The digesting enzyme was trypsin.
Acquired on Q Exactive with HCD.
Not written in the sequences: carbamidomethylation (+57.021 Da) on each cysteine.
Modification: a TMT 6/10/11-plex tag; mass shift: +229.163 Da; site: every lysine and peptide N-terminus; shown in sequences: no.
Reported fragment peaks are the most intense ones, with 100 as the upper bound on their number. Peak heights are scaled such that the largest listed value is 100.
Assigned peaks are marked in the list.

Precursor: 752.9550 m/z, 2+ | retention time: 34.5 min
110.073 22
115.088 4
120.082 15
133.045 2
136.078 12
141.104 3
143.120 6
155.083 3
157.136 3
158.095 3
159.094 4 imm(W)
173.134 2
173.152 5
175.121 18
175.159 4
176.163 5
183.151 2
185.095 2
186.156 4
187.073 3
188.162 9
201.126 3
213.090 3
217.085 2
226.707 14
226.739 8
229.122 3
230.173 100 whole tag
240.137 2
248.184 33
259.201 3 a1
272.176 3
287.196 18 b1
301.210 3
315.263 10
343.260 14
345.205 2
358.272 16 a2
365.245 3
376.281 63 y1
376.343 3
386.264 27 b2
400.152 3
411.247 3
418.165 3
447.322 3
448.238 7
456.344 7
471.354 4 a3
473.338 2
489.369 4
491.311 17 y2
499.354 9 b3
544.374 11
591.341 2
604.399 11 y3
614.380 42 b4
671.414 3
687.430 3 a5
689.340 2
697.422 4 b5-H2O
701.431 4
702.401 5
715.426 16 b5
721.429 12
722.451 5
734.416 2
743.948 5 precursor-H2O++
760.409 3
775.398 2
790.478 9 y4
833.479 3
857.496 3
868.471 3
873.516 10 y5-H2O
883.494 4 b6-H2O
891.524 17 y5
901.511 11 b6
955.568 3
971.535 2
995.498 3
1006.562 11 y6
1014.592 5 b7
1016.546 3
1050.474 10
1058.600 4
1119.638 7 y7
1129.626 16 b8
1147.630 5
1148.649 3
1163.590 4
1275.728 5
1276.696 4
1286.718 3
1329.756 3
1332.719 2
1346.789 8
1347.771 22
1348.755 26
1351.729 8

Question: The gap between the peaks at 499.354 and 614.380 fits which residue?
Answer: Observed difference: 115.026. Matching residue: aspartate (D). Residue mass: 115.027.

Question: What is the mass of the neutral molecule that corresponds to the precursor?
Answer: 1503.895 Da. Working: subtract the proton mass 1.00728 from the m/z, then multiply by 2.

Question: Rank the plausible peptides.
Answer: GVIDTWIDK [0.99]